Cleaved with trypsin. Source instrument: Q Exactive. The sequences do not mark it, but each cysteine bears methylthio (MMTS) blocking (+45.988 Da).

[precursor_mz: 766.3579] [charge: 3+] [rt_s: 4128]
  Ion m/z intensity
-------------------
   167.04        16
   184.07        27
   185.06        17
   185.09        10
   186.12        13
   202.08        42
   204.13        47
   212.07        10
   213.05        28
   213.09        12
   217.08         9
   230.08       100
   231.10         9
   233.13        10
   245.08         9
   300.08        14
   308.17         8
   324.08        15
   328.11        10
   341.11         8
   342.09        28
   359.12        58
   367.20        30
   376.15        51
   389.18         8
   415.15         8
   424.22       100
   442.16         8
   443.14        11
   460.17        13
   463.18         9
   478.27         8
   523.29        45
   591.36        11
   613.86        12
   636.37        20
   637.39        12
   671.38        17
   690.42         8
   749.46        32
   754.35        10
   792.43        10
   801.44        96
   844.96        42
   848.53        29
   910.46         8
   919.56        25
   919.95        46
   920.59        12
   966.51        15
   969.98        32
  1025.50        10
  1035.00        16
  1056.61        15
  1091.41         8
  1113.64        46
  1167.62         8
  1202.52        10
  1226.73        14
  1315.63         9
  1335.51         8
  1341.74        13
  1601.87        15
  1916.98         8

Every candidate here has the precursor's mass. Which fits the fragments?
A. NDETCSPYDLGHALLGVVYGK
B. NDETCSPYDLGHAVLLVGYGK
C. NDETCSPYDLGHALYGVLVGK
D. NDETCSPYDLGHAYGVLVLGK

Best fit: B

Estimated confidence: 99%
Ion assignments:
230.08: b2
424.22: y4
801.44: y15^2+
359.12: b3
376.15: PYD internal
204.13: y2
1113.64: y11
523.29: y5
844.96: y16^2+
202.08: a2
749.46: y7
969.98: y18^2+
367.20: y3
848.53: y8
213.05: b2-17
342.09: b3-17
919.56: y9
636.37: y6
671.38: y13^2+
1056.61: y10
1601.87: y15
1226.73: y12
460.17: b4
186.12: y2-18
613.86: y12^2+
213.09: ET-18 internal
443.14: b4-17
212.07: b2-18
792.43: y15-18^2+
185.09: SP internal
1025.50: y19-18^2+
217.08: DE-28 internal
231.10: ET internal
245.08: DE internal
463.18: SPYD internal
308.17: LGH internal
442.16: b4-18
341.11: b3-18